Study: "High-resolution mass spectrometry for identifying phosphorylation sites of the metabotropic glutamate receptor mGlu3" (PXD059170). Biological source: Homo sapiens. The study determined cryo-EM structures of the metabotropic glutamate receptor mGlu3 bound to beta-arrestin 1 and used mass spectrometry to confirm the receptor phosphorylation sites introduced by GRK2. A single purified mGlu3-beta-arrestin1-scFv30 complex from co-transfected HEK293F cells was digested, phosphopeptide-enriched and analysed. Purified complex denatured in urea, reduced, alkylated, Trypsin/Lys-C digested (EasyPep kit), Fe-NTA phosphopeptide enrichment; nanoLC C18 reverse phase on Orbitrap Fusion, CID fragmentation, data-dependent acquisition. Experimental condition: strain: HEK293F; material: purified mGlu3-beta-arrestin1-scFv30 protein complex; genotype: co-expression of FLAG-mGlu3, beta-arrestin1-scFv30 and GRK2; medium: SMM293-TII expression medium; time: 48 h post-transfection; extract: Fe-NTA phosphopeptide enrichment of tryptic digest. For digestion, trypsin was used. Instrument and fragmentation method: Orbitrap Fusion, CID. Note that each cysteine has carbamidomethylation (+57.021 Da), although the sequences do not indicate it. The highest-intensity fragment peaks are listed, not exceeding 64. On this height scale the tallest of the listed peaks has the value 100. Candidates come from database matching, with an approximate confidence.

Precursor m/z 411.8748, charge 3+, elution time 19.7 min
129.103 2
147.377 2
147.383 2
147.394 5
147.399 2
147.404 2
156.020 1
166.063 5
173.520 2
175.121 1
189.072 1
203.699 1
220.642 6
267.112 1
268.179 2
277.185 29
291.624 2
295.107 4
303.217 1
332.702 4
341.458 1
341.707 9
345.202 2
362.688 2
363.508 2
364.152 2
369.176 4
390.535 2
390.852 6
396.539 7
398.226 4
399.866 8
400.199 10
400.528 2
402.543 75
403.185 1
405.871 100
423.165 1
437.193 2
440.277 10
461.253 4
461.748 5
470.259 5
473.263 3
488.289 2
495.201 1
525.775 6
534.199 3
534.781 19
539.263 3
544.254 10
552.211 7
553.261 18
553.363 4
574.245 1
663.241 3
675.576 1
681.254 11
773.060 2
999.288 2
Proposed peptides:
1. [Formyl]-HEQEELHRK [probable]
PTMs: formylation on the N-terminus
Formula: C51H80N18O18
Calculated mass: 1232.5898 Da
Error: +10.3 ppm
Backbone bonds with an ion: 8 of 8
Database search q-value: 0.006
Source protein: Endoribonuclease Dicer (DICER1, Q9UPY3)
Species: Homo sapiens
Measured neutral mass: 1232.603 Da
Order not shown by the fragments: none
Annotation:
129.103 2 y1-H2O
147.377 2 unknown
147.383 2 unknown
147.394 5 unknown
147.399 2 unknown
147.404 2 unknown
156.020 1 unknown
166.063 5 b1
173.520 2 unknown
175.121 1 unknown
189.072 1 unknown
203.699 1 unknown
220.642 6 y3++
267.112 1 a2
268.179 2 unknown
277.185 29 y4++
291.624 2 unknown
295.107 4 b2
303.217 1 y2
332.702 4 y5-H2O++
341.458 1 unknown
341.707 9 y5++
345.202 2 unknown
362.688 2 unknown
363.508 2 unknown
364.152 2 unknown
369.176 4 unknown
390.535 2 unknown
390.852 6 unknown
396.539 7 unknown
398.226 4 unknown
399.866 8 unknown
400.199 10 unknown
400.528 2 unknown
402.543 75 unknown
403.185 1 unknown
405.871 100 prec-H2O+++
423.165 1 b3
437.193 2 unknown
440.277 10 y3
461.253 4 y7-H2O++
461.748 5 y7-NH3++
470.259 5 y7++
473.263 3 unknown
488.289 2 unknown
495.201 1 unknown
525.775 6 y8-H2O++
534.199 3 b4-H2O
534.781 19 y8++
539.263 3 unknown
544.254 10 b8++
552.211 7 b4
553.261 18 unknown
553.363 4 y4
574.245 1 unknown
663.241 3 b5-H2O
675.576 1 unknown
681.254 11 b5
773.060 2 unknown
999.288 2 unknown